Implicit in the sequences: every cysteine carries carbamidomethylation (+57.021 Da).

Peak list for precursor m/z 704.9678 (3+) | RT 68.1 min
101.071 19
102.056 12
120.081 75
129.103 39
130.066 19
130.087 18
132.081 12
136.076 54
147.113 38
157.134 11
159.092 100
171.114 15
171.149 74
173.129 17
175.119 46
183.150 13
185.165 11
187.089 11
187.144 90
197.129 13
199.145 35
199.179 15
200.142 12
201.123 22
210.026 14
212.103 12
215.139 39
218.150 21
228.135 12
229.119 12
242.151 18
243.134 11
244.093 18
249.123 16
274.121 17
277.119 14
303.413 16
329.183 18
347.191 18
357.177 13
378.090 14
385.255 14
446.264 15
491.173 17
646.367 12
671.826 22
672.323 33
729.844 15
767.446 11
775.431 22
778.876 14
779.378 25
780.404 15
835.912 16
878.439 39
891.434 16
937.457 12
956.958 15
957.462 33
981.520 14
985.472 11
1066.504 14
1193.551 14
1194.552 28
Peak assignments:
* 147.113 = y1 +K
* 218.150 = y2 +A
* 347.191 = y3 +E
* 446.264 = y4 +V
* 878.439 = y8
* 378.090 = b3 +CCG
* 491.173 = b4 +L
* 129.103 = y1-H2O
* 130.087 = y1-NH3
* 201.123 = y2-NH3
* 329.183 = y3-H2O
* 244.093 = internal N[+0.9840]GA
* 102.056 = imm(E)
* 120.081 = imm(F)
* 159.092 = imm(W)
Peptide candidates:
- CCGLEN[+0.9840]GAADWGNNFVEAK (70%)
- CCGLENGAADWGNNFVEAK with an M+1 precursor (10%)
The 1 Da shift has two readings: isotope or deamidation.

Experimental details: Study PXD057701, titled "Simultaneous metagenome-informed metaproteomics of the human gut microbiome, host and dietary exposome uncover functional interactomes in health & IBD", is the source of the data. Organisms in this study: Homo sapiens and Mus musculus. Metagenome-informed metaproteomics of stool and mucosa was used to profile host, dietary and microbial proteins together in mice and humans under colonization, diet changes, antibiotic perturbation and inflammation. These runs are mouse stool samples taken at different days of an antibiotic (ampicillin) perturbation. Enzyme used for proteolysis: trypsin. Fragmentation method: HCD.